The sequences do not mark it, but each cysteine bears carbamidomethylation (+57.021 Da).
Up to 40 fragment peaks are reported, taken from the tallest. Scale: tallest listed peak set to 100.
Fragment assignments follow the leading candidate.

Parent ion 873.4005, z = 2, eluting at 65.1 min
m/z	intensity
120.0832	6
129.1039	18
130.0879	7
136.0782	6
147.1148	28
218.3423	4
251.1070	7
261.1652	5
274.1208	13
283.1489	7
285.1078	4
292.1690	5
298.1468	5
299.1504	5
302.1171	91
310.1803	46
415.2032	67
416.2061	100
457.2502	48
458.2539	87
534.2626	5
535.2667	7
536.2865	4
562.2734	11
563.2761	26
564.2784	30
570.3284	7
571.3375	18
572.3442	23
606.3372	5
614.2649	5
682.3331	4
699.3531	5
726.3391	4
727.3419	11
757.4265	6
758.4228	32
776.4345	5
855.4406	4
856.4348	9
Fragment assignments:
mz,ion
147.1148,y1
606.3372,y5
776.4345,y7
129.1039,y1-H2O
130.0879,y1-NH3
758.4228,y7-H2O
251.1070,a2
136.0782,Imm-Y
Shortlist:
  DYQCNSAMGISQMLK, about even, 55%

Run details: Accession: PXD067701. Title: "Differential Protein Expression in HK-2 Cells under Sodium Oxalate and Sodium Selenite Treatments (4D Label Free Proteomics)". The origin of the sample is Homo sapiens. Recorded for this sample: strain: HK-2; material: cells; treatment: sodium oxalate. The digesting enzyme was trypsin. Acquired on Q Exactive with HCD.